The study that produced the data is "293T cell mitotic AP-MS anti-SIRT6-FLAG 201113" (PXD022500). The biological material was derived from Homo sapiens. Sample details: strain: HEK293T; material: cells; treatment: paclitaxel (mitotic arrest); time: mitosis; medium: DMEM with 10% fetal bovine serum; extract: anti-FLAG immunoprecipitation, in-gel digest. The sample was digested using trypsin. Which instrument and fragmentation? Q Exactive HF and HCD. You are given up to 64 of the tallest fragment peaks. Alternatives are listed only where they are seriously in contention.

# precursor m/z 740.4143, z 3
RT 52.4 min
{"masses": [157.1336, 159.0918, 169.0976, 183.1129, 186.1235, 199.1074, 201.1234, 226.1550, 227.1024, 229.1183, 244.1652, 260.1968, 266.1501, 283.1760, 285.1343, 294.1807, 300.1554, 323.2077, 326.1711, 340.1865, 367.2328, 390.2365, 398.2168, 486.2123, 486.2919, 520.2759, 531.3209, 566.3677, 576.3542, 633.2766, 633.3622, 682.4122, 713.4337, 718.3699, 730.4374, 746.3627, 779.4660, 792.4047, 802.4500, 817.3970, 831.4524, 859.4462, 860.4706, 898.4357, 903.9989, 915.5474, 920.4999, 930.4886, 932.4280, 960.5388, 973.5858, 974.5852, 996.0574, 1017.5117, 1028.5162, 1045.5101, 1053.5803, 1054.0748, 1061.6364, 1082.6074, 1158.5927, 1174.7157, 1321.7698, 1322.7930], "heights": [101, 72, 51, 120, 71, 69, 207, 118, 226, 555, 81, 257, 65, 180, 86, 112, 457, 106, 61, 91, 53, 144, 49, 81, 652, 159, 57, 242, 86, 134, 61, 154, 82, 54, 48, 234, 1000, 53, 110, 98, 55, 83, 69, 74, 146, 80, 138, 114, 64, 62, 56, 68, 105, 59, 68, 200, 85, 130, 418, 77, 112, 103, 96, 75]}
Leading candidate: LDALSNFHFIPK[Carbamidomethyl]PPVPEIK (prob. 0.75); something else (prob. 0.25)
Ion assignments:
- y2, 260.1968
- y4, 486.2919
- y6, 682.4122
- y7, 779.4660
- y7(2+), 390.2365
- y9, 1061.6364
- y9(2+), 531.3209
- y10, 1174.7157
- y15(2+), 903.9989
- y16(2+), 960.5388
- y17(2+), 996.0574
- y18(2+), 1053.5803
- b2, 229.1183
- b3, 300.1554
- b8, 898.4357
- b9, 1045.5101
- b10, 1158.5927
- a2, 201.1234
- a9, 1017.5117
- internal PE-CO, 199.1074
- internal PE, 227.1024
- internal PK[Carbamidomethyl], 283.1760
- internal FH, 285.1343
- internal PPV, 294.1807
- internal VPE, 326.1711
- internal PEI, 340.1865
- internal HFI, 398.2168
- internal SNFH, 486.2123
- internal PPVPE, 520.2759
- internal PK[Carbamidomethyl]PPV, 576.3542
- internal PPVPEI, 633.3622
- y18(2+) 13C, 1054.0748